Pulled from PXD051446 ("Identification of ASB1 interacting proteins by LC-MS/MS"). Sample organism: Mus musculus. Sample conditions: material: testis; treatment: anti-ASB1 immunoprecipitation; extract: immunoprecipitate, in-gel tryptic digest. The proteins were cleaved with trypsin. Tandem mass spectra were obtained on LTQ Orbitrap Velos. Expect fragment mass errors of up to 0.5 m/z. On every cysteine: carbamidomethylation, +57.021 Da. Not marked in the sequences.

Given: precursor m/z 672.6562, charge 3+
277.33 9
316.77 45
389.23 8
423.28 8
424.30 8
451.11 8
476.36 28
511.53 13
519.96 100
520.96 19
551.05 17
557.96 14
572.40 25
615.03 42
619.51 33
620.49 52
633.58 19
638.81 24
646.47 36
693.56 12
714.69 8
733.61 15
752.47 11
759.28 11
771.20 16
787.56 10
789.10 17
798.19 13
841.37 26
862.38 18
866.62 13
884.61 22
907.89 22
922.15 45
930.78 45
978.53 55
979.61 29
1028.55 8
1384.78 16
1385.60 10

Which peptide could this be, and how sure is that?
RHEQSGGPEHGPDRGPFR [secure, 99%]

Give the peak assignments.
- 519.96: y9^2
- 978.53: b9
- 930.78: y17^2
- 316.77: y5^2
- 615.03: b17^3
- 979.61: b9+i
- 476.36: y4
- 884.61: y8-NH3
- 862.38: y16^2
- 771.20: b14^2
- 1384.78: b13
- 733.61: y14^2
- 752.47: b7
- 1385.60: b13+i
- 277.33: b2-NH3
- 423.28: b3
- 451.11: y8^2